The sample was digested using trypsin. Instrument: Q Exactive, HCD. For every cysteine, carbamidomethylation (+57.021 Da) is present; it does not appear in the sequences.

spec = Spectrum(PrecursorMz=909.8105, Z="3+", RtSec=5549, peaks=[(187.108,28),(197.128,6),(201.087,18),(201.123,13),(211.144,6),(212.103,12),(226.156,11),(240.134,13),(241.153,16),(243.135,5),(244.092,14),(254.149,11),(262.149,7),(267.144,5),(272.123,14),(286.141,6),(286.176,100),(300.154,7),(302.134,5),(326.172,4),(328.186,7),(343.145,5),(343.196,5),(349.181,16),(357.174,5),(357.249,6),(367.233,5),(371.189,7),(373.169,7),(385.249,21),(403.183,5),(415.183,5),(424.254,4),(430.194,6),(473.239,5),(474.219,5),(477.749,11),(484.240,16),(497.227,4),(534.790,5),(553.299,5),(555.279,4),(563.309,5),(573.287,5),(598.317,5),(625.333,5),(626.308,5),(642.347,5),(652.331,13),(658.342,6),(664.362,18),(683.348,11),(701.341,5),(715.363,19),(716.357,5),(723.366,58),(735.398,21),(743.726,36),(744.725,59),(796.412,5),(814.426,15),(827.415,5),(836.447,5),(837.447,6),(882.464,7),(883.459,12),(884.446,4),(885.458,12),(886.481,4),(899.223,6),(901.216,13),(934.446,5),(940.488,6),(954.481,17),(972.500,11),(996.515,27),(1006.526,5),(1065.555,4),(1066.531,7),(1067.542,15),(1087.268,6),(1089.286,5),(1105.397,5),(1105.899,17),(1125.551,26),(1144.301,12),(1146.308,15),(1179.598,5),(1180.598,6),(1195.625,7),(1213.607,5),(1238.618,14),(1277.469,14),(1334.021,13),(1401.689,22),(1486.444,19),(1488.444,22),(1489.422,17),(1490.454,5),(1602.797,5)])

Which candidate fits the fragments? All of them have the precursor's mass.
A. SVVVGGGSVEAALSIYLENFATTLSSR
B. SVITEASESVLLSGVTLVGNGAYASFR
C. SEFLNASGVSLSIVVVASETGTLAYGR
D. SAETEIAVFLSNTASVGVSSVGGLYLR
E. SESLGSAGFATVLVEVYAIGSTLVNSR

A (SVVVGGGSVEAALSIYLENFATTLSSR).

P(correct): 99%
Ion assignments: 262.149 is y2, 349.181 is y3, 563.309 is y5, 664.362 is y6, 735.398 is y7, 882.464 is y8, 996.515 is y9, 1125.551 is y10, 1238.618 is y11, 1401.689 is y12, 701.341 is y12++, 187.108 is b2, 286.176 is b3, 385.249 is b4, 367.233 is b4-H2O, 424.254 is b5-H2O, 625.333 is b8-H2O, 1195.625 is b14-H2O, 357.249 is a4, 272.123 is internal EAA, 300.154 is internal VEA, 343.196 is internal AALS, 357.174 is internal LEN, 371.189 is internal VEAA, 373.169 is internal GSVE